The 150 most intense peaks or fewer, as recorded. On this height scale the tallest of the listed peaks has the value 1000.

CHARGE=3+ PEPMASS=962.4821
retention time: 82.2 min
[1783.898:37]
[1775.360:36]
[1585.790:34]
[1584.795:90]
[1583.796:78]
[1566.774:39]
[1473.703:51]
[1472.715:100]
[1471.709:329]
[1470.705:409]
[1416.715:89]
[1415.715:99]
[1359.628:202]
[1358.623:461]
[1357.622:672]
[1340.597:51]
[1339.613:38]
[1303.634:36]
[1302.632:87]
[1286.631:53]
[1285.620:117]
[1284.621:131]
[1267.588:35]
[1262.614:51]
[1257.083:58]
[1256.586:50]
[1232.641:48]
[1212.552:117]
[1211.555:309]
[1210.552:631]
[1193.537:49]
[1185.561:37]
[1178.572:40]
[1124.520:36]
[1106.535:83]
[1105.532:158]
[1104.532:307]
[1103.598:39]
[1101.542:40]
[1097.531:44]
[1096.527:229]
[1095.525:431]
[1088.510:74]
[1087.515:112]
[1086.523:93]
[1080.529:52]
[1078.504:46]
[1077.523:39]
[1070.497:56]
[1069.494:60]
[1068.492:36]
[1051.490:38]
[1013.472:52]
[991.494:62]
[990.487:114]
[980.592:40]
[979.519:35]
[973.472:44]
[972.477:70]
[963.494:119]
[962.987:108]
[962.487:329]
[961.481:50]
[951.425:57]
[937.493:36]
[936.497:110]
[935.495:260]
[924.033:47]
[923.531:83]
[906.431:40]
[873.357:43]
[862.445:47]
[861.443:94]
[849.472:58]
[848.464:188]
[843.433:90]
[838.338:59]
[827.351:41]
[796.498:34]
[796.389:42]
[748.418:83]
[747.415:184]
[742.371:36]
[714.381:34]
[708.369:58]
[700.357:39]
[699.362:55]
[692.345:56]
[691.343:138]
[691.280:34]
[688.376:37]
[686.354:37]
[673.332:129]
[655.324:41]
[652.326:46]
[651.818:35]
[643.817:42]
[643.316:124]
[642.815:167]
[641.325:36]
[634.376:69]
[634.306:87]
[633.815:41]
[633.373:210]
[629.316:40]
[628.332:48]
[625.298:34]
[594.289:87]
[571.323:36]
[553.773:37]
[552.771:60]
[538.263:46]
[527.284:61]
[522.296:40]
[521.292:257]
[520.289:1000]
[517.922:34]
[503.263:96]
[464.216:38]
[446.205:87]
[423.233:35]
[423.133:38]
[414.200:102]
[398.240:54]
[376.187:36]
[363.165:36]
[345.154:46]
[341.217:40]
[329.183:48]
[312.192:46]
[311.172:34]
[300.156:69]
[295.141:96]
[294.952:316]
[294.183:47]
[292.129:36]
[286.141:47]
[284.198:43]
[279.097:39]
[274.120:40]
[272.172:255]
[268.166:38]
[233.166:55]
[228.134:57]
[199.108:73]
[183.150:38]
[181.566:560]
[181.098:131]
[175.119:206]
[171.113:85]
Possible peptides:
- FGSATGK[Acetyl]K[Acetyl]ENPTIIFDC[Carbamidomethyl]STNLPTFR, probability 90%
Mods: acetylation on K7, acetylation on K8 and carbamidomethylation on C17
Molecular formula: C128H197N33O41S
Monoisotopic mass: 2884.4065 Da
Mass error: +6.2 ppm
Backbone bonds with an ion: 19 of 24
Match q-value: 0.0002
From protein: Vacuolar protein sorting-associated protein 17 (VPS17, P32913)
Organism: Saccharomyces cerevisiae
What each peak is:
520.289: y4
1357.622: y11
1210.552: y10
1358.623: y11 isotope
1095.525: y9
1470.705: y12
1471.709: y12 isotope
1211.555: y10 isotope
1104.532: b10
935.495: y8
521.292: y4 isotope
1096.527: y9 isotope
633.373: y5
175.119: y1
1359.628: y11 2nd isotope
848.464: y7
747.415: y6
642.815: b12-H2O 2+
1105.532: b10 isotope
691.343: b7
181.098: int(PT-H2O)
1284.621: b12-H2O
673.332: b7-H2O
643.316: b12-H2O 2+ isotope
1285.620: b12-H2O isotope
1212.552: y10 2nd isotope
990.487: b9
1087.515: b10-NH3
936.497: y8 isotope
414.200: int(K[Acetyl]EN)
1472.715: y12 2nd isotope
1415.715: b13
503.263: y4-NH3
861.443: b8
1086.523: b10-H2O
1584.795: y13 isotope
843.433: b8-H2O
1416.715: b13 isotope
1302.632: b12
446.205: b5-H2O
171.113: int(PT-CO)
1106.535: b10 2nd isotope
748.418: y6 isotope
1583.796: y13
1088.510: b10-NH3 isotope
199.108: int(PT)
972.477: b9-H2O
634.376: y5 isotope
300.156: int(K[Acetyl]E)
991.494: b9 isotope
527.284: int(GK[Acetyl]K[Acetyl]E)
552.771: b10 2+
708.369: b13 2+
849.472: y7 isotope
228.134: int(GK[Acetyl])
692.345: b7 isotope
699.362: b13-H2O 2+
398.240: int(GK[Acetyl]K[Acetyl])
1286.631: b12-H2O 2nd isotope
1340.597: y11-NH3
1193.537: y10-NH3
329.183: int(TGK[Acetyl])
294.183: int(PTI-H2O)
862.445: b8 isotope
312.192: int(PTI)
652.326: b12 2+ isotope
1078.504: y9-NH3
345.154: b4-H2O
973.472: b9-H2O isotope
1097.531: y9 2nd isotope
643.817: b12-H2O 2+ 2nd isotope
274.120: b3-H2O
341.217: int(K[Acetyl]K[Acetyl])
522.296: y4 2nd isotope
1566.774: y13-NH3
1077.523: y9-H2O
1339.613: y11-H2O
464.216: b5
423.133: int(FDC[Carbamidomethyl])
937.493: y8 2nd isotope
1303.634: b12 isotope
292.129: b3
376.187: int(IFD)
363.165: b4
423.233: y3
651.818: b12 2+
1585.790: y13 2nd isotope
311.172: int(TGK[Acetyl]-H2O)

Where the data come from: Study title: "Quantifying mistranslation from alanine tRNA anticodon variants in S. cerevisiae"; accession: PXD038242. Derived from Saccharomyces cerevisiae. The sample: material: cells; medium: medium lacking leucine and uracil. The enzyme used for digestion was trypsin. Instrument: Orbitrap Eclipse; fragmentation: HCD.